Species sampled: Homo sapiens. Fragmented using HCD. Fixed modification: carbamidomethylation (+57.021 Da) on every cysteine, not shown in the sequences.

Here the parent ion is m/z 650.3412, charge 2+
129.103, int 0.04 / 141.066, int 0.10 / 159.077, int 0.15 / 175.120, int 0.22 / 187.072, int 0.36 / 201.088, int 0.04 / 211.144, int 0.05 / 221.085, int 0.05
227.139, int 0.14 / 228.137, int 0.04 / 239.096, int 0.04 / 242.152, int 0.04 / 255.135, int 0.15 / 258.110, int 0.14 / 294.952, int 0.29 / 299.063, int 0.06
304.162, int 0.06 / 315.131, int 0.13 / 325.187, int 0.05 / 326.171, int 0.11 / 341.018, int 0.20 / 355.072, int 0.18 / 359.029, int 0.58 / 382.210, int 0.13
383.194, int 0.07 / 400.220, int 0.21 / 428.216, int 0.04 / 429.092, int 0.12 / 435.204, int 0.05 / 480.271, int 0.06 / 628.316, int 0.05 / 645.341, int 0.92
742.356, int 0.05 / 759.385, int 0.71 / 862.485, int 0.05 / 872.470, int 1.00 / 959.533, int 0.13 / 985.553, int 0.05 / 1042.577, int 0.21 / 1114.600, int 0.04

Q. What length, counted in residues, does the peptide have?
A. The peptide is 12 residues long.

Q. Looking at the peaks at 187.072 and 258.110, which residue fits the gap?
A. A gap of 71.038 fits alanine (A), residue mass 71.037.

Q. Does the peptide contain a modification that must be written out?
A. No reportable modification.

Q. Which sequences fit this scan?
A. GEAGILNPIMER (99%)

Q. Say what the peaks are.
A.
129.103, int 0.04 [?] / 141.066, int 0.10 [?] / 159.077, int 0.15 [a2] / 175.120, int 0.22 [y1] / 187.072, int 0.36 [b2] / 201.088, int 0.04 [internal-EA] / 211.144, int 0.05 [internal-PI] / 221.085, int 0.05 [?]
227.139, int 0.14 [?] / 228.137, int 0.04 [internal-LN] / 239.096, int 0.04 [?] / 242.152, int 0.04 [internal-AGI] / 255.135, int 0.15 [?] / 258.110, int 0.14 [b3] / 294.952, int 0.29 [?] / 299.063, int 0.06 [?]
304.162, int 0.06 [y2] / 315.131, int 0.13 [b4] / 325.187, int 0.05 [internal-LNP] / 326.171, int 0.11 [?] / 341.018, int 0.20 [?] / 355.072, int 0.18 [?] / 359.029, int 0.58 [?] / 382.210, int 0.13 [?]
383.194, int 0.07 [?] / 400.220, int 0.21 [a5] / 428.216, int 0.04 [b5] / 429.092, int 0.12 [?] / 435.204, int 0.05 [y3] / 480.271, int 0.06 [?] / 628.316, int 0.05 [y5-NH3] / 645.341, int 0.92 [y5]
742.356, int 0.05 [y6-NH3] / 759.385, int 0.71 [y6] / 862.485, int 0.05 [?] / 872.470, int 1.00 [y7] / 959.533, int 0.13 [?] / 985.553, int 0.05 [y8] / 1042.577, int 0.21 [y9] / 1114.600, int 0.04 [?]